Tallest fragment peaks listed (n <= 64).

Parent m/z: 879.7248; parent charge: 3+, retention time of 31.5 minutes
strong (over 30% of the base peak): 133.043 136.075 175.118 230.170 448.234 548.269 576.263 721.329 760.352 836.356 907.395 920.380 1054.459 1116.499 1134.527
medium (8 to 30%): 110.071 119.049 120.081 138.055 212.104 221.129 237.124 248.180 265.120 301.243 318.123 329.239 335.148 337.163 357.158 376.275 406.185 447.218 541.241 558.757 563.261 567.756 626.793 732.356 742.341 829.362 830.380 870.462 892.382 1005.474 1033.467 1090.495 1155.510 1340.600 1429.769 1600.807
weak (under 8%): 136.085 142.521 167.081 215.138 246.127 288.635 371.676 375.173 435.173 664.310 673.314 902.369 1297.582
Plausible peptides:
  (tmt)-GC(cam)EPSC(cam)LTYGQTFADGTDLC(cam)R | confident
Modified residues: a TMT 6/10/11-plex tag on the N-terminus, carbamidomethylation on C2, carbamidomethylation on C6 and carbamidomethylation on C20
Mass error: +0.7 ppm
Matched intensity: 76%
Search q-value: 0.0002
From protein: Retbindin (RTBDN, Q9BSG5)
Protein positions: 144-164
Stretches of unproven order: G1-C2, G10-Q11
Peak annotations: 576.263 b3, 721.329 y6, 920.380 b6, 136.075 immonium Y, 230.170 tag ion, 760.352 b5, 907.395 y8, 448.234 y3, 1054.459 y9, 1116.499 b8-H2O, 1134.527 b8, 836.356 y7, 133.043 immonium C(cam), 175.118 y1, 548.269 a3, 742.341 b5-H2O, 892.382 a6, 1033.467 b7, 1155.510 y10, 120.081 immonium F, 1340.600 y12, 318.123 y2-NH3, 1005.474 a7, 237.124 TY-CO internal, 732.356 a5, 335.148 y2, 447.218 b2, 265.120 TY internal, 563.261 y4, 902.369 b6-H2O, 1297.582 b9, 664.310 y5, 673.314 b4, 215.138 LT internal

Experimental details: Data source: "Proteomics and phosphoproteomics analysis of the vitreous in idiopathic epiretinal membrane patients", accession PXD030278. The sample originates from Homo sapiens. Recorded for this sample: material: vitreous humor. Cleaved with trypsin. Spectra were acquired by HCD fragmentation; the instrument was Orbitrap Exploris 480.